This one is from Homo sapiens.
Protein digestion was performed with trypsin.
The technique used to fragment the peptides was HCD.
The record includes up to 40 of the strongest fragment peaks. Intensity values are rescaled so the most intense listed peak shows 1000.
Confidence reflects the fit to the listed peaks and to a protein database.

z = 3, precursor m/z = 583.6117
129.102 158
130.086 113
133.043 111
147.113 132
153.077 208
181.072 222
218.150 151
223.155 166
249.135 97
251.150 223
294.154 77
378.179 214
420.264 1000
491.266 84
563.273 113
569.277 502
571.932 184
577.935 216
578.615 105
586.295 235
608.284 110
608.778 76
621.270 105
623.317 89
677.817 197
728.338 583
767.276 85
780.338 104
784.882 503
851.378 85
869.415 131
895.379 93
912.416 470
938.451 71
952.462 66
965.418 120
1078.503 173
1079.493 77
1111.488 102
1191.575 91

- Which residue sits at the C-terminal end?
  The residue is lysine (K).

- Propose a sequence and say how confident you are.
  * [Carbamyl]-HLTSRPYAC[Carbamidomethyl]ELC[Carbamidomethyl]AK (confident)

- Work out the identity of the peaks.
  147.113 [y(1)], 218.150 [y(2)], 378.179 [y(3)], 491.266 [y(4)], 780.338 [y(6)], 851.378 [y(7)], 1111.488 [y(9)], 677.817 [y(11) 2+], 728.338 [y(12) 2+], 784.882 [y(13) 2+], 181.072 [b(1)], 294.154 [b(2)], 129.102 [y(1)-H2O], 130.086 [y(1)-NH3], 952.462 [b(8)-NH3], 621.270 [b(10)-NH3 2+], 153.077 [a(1)], 577.935 [prec-NH3 3+], 133.043 [imm(C(cam))]

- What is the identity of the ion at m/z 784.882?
  It is y(13) 2+ at m/z 784.882: the last 13 residues (LTSRPYACELCAK), charge 2+.

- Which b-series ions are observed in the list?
  b1 and b2.

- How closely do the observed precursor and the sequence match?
  The error is -0.1 ppm relative to the theoretical m/z of 583.6117.

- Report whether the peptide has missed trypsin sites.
  There are none.